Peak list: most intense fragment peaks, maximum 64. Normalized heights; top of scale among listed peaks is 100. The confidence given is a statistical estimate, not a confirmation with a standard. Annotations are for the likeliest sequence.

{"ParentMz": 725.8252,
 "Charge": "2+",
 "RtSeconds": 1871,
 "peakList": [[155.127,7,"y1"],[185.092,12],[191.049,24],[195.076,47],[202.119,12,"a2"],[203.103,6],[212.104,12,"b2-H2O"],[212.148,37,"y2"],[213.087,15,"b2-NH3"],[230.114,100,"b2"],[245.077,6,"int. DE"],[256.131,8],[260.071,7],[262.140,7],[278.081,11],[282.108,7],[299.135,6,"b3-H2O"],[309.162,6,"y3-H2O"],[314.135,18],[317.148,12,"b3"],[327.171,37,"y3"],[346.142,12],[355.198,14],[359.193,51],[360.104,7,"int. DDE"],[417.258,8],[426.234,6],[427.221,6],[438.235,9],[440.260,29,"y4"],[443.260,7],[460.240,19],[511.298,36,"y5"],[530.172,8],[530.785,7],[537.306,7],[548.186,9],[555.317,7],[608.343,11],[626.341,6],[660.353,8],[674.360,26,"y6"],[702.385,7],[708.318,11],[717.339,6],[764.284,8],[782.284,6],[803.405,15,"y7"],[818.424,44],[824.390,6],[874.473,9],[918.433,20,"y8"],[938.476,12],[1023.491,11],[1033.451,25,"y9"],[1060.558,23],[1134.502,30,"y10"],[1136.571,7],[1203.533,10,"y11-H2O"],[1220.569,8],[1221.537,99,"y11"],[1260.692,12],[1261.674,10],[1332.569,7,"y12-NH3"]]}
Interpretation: TQSTDDEYALDGK[Label:13C(6)15N(2)] (99%)
Molecular formula: C53[13C]6H91N13[15N]2O27; Calculated monoisotopic mass: 1449.6351 Da; Mass error: +0.5 ppm; Share of listed intensity explained: 52%; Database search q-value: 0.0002; From protein: Rho GTPase-activating protein 5 (ARHGAP5, Q13017); Position in protein: 616-628; Neutral mass: 1449.636 Da

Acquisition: The sample analysed here came from Homo sapiens. Sample conditions: strain: HAP1; material: cells; dose: 5 µM; time: 4 hours; extract: diGly (ubiquitin remnant) peptide enrichment. The digest was prepared with trypsin. These are HCD spectra acquired on Q Exactive Plus.